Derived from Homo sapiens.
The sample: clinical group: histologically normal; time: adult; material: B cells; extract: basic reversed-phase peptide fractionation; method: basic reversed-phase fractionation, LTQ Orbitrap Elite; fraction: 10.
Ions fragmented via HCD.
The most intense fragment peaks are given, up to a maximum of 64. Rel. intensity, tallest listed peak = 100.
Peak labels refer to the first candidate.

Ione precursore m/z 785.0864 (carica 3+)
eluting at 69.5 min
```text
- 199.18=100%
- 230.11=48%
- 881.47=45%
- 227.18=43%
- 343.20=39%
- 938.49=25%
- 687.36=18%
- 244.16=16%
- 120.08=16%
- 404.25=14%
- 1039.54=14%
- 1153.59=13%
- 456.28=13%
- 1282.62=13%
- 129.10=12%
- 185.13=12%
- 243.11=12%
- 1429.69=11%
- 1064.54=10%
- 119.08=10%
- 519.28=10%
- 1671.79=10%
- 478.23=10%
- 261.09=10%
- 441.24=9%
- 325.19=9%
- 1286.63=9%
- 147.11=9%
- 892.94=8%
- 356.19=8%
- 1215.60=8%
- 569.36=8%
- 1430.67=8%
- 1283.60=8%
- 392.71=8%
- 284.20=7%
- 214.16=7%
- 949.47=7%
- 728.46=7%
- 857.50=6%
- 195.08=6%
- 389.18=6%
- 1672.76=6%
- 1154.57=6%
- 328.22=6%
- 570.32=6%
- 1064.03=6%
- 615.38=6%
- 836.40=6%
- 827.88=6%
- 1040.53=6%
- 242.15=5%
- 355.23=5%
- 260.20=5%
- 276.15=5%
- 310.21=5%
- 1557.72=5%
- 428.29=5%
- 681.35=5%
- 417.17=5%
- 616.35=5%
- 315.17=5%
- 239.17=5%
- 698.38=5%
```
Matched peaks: {"y1": 147.11, "y2": 276.15, "y3": 404.25, "y4": 519.28, "y6": 687.36, "y7^2": 392.71, "y8": 881.47, "y8^2": 441.24, "y9": 938.49, "y10": 1039.54, "y11": 1153.59, "y12": 1282.62, "y13": 1429.69, "y15": 1671.79, "y15^2": 836.40, "y16^2": 892.94, "y17^2": 949.47, "y19^2": 1064.03, "b2": 227.18, "b3": 328.22, "b4": 456.28, "b5": 569.36, "y1-H2O": 129.10, "y15-NH3^2": 827.88, "b3-H2O": 310.21, "a2": 199.18, "a4": 428.29, "int QL-CO": 214.16, "int TQ": 230.11, "int QL": 242.15, "int NQ": 243.11, "int ADK": 315.17, "int ITQ-H2O": 325.19, "int ITQ": 343.20, "int QLL": 355.23, "int LNQ": 356.19, "int PPPAD": 478.23, "F immonium": 120.08}
Top candidate: IITQLLNQFENTGPPPADKEK
Posterior probability: 0.99
Theoretical neutral mass: 2352.2325 Da | Precursor error: +2.1 ppm | Matched intensity: 76% | Protein match: E3 ubiquitin-protein ligase RNF126 (RNF126, Q9BV68) | Protein's organism: Homo sapiens | Neutral mass: 2352.237 Da